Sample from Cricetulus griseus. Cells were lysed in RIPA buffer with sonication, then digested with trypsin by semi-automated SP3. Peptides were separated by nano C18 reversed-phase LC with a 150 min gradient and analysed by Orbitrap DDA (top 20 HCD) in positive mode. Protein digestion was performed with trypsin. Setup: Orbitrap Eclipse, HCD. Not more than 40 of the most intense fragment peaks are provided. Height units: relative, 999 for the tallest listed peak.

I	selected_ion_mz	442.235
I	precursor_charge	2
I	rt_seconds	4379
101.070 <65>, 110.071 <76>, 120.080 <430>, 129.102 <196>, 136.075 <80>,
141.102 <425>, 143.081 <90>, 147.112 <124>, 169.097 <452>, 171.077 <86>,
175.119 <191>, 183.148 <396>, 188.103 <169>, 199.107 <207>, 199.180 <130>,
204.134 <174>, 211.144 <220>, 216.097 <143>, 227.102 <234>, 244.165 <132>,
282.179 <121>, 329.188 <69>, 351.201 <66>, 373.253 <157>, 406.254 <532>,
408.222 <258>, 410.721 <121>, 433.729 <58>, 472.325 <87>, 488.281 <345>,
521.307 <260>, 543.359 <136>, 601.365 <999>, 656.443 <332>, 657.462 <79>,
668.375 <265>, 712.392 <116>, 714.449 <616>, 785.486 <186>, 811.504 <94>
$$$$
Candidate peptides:
1. NTFLGFGK, probability 0.99
Molecular formula: C42H62N10O11 | Theoretical neutral mass: 882.4600 Da | Intensity explained: 23% | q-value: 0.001 | Residues the ladder does not order: N1-T2
Peaks accounted for:
mz,ion
120.080,immonium F
668.375,y6
521.307,y5
408.222,y4
129.102,y1-H2O
204.134,y2
188.103,a2
216.097,b2
147.112,y1
351.201,y3